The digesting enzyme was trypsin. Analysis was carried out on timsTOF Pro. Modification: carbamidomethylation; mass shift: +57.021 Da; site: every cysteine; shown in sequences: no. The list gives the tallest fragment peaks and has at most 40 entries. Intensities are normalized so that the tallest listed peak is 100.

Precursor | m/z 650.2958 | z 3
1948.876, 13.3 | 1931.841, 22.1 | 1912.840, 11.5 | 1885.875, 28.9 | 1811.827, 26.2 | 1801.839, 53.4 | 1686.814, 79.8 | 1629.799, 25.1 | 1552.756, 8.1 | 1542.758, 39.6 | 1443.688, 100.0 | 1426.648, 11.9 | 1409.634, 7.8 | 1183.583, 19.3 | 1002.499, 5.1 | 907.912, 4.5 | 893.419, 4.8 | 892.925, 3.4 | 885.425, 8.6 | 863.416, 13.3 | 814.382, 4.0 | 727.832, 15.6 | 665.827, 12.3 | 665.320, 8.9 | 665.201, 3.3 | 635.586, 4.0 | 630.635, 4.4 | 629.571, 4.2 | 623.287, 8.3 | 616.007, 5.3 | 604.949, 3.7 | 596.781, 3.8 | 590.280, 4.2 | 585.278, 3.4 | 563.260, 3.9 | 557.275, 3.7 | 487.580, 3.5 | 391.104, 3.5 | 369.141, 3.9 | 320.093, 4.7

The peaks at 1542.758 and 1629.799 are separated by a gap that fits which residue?
The peaks are 87.041 apart, matching serine (S) with residue mass 87.032.

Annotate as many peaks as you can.
863.42: y6
665.32: y9++
1443.69: y10
1542.76: y11
1629.80: y12
1686.81: y13
1801.84: y14
320.09: b3
563.26: y4-NH3
1002.50: y7-NH3
1426.65: y10-NH3
1948.88: prec
665.83: y9++ isotope

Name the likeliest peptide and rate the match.
M(ox)DGSVNFYRPWNQYR
Confidence: almost certain, 99%
Other candidates: none

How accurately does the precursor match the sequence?
From the calculated m/z, 650.2968, an error of -1.6 ppm follows.

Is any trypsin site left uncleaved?
It has none.

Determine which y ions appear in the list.
y6, y9, y10, y11, y12, y13 and y14.